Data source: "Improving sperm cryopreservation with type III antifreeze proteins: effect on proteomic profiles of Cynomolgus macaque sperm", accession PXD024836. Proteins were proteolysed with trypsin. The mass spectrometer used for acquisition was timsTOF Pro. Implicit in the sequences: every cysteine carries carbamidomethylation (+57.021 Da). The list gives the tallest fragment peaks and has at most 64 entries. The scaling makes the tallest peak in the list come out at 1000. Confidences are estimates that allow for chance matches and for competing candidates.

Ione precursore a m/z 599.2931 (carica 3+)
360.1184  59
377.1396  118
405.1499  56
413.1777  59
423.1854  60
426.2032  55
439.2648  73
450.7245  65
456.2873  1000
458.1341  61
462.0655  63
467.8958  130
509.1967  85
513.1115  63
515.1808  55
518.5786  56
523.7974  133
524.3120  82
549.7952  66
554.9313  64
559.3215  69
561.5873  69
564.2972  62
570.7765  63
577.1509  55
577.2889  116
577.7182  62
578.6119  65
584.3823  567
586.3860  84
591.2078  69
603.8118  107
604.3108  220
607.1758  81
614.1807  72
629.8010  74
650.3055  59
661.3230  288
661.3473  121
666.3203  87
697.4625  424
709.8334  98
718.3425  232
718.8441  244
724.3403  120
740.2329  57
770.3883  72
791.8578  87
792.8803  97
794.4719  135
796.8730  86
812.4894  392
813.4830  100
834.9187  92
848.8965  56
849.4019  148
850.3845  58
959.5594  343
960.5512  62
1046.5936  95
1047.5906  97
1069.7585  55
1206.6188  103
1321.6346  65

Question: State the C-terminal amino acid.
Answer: R, that is, arginine.

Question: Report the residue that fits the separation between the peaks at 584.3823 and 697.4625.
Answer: Between the peaks lies a gap of 113.0802, matching leucine or isoleucine (L/I), for which the residue mass is 113.0841.

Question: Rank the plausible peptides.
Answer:
- VNFNDCSFDLKPLAR (firm, 99%)

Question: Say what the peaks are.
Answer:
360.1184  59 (none)
377.1396  118 (int. FND)
405.1499  56 (none)
413.1777  59 (none)
423.1854  60 (none)
426.2032  55 (none)
439.2648  73 (y4-NH3)
450.7245  65 (none)
456.2873  1000 (y4)
458.1341  61 (none)
462.0655  63 (none)
467.8958  130 (none)
509.1967  85 (none)
513.1115  63 (none)
515.1808  55 (none)
518.5786  56 (none)
523.7974  133 (y9 2+)
524.3120  82 (none)
549.7952  66 (none)
554.9313  64 (none)
559.3215  69 (none)
561.5873  69 (none)
564.2972  62 (none)
570.7765  63 (none)
577.1509  55 (none)
577.2889  116 (none)
577.7182  62 (none)
578.6119  65 (none)
584.3823  567 (y5)
586.3860  84 (none)
591.2078  69 (none)
603.8118  107 (y10 2+)
604.3108  220 (none)
607.1758  81 (none)
614.1807  72 (none)
629.8010  74 (none)
650.3055  59 (none)
661.3230  288 (y11 2+)
661.3473  121 (none)
666.3203  87 (none)
697.4625  424 (y6)
709.8334  98 (y12-NH3 2+)
718.3425  232 (y12 2+)
718.8441  244 (y12 2+ iso1)
724.3403  120 (none)
740.2329  57 (none)
770.3883  72 (none)
791.8578  87 (none)
792.8803  97 (none)
794.4719  135 (y7-H2O)
796.8730  86 (none)
812.4894  392 (y7)
813.4830  100 (none)
834.9187  92 (none)
848.8965  56 (y14 2+)
849.4019  148 (none)
850.3845  58 (none)
959.5594  343 (y8)
960.5512  62 (none)
1046.5936  95 (y9)
1047.5906  97 (y9 iso1)
1069.7585  55 (none)
1206.6188  103 (y10)
1321.6346  65 (y11)

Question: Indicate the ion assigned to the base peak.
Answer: For m/z 456.2873, the assignment is y4: the last 4 residues (PLAR), charge 1+.

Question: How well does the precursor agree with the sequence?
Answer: With a calculated m/z of 599.2980, the error comes to -8.3 ppm.

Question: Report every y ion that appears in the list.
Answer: y4, y5, y6, y7, y8, y9, y10, y11, y12 and y14.